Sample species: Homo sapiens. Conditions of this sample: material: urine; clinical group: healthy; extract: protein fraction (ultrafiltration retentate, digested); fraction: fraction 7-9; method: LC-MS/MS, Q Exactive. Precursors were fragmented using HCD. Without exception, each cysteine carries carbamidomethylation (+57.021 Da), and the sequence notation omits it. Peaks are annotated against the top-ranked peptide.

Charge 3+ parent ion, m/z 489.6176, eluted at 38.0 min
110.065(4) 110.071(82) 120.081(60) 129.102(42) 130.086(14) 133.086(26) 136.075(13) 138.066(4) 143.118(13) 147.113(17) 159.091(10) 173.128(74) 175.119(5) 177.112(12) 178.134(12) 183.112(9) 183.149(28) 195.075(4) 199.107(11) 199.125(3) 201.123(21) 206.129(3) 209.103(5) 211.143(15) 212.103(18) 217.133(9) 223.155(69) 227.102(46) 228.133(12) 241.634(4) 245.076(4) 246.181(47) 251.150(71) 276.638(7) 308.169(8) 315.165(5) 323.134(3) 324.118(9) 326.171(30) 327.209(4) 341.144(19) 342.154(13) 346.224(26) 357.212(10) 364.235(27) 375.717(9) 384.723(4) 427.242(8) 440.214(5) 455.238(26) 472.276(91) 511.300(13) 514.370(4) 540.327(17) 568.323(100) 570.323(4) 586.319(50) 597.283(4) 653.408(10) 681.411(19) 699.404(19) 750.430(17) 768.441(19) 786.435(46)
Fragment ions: 568.323 -> b_5; 472.276 -> y_4; 110.071 -> H immonium; 173.128 -> internal-IS-CO; 251.150 -> b_2; 223.155 -> a_2; 120.081 -> F immonium; 586.319 -> y_5; 246.181 -> y_2; 786.435 -> y_7; 227.102 -> internal-PE; 129.102 -> y_1-H2O; 326.171 -> internal-PEV; 364.235 -> b_3; 346.224 -> b_3-H2O; 201.123 -> internal-IS; 699.404 -> y_6; 681.411 -> b_6; 768.441 -> b_7; 341.144 -> internal-NPE; 212.103 -> internal-NP; 147.113 -> y_1; 540.327 -> a_5; 750.430 -> b_7-H2O; 130.086 -> y_1-NH3; 511.300 -> b_4; 228.133 -> internal-LN; 199.107 -> internal-PE-CO; 653.408 -> a_6; 357.212 -> y_3-H2O; 375.717 -> b_7-H2O^2; 183.112 -> internal-IS-H2O; 315.165 -> internal-SLN; 440.214 -> internal-NPEV; 384.723 -> b_7^2; 323.134 -> internal-NPE-H2O
Potential peptides:
1. HIIFGISLNPEVK 0.99
Modified residues: none
Formula: C69H111N17O18
Precursor error: +1.1 ppm
Matched intensity: 81%
Bond coverage: 10 of 12
Taxon: Homo sapiens
Observed mass: 1465.831 Da
Stretches of unproven order: H1-I2, P10-E11